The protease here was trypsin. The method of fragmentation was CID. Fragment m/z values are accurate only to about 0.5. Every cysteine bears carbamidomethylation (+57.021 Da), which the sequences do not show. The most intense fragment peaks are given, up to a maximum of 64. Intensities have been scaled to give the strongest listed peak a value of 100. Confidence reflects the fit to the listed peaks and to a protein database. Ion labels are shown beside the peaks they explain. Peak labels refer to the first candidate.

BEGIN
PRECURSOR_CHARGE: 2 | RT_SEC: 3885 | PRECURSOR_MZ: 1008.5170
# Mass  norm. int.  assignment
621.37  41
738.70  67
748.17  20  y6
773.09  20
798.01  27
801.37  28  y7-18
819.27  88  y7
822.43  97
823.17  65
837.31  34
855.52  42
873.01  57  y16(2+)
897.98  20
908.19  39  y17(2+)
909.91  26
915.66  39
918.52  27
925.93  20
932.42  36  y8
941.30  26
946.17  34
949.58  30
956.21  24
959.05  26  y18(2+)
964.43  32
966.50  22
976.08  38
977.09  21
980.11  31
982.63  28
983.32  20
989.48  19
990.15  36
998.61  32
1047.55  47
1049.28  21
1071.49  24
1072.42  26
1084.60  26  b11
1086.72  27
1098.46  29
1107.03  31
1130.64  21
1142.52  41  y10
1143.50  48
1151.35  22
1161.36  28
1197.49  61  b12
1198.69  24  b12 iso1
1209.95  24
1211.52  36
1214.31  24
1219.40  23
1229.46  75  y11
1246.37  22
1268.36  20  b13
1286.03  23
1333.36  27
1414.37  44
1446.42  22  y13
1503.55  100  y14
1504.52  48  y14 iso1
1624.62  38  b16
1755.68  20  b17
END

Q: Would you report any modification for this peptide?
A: None.

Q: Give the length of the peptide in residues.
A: 19 residues in total.

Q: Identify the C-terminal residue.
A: Lysine, written K.

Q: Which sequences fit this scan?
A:
#1 VTALQGGCSPLLAQDIMNK, 99%

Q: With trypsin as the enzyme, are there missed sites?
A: None were missed.

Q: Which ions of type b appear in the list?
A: b11, b12, b13, b16 and b17.

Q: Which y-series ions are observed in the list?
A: y6, y7, y8, y10, y11, y13, y14, y16, y17 and y18.

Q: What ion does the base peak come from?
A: It is y14 at m/z 1503.55: the last 14 residues (GGCSPLLAQDIMNK), charge 1+.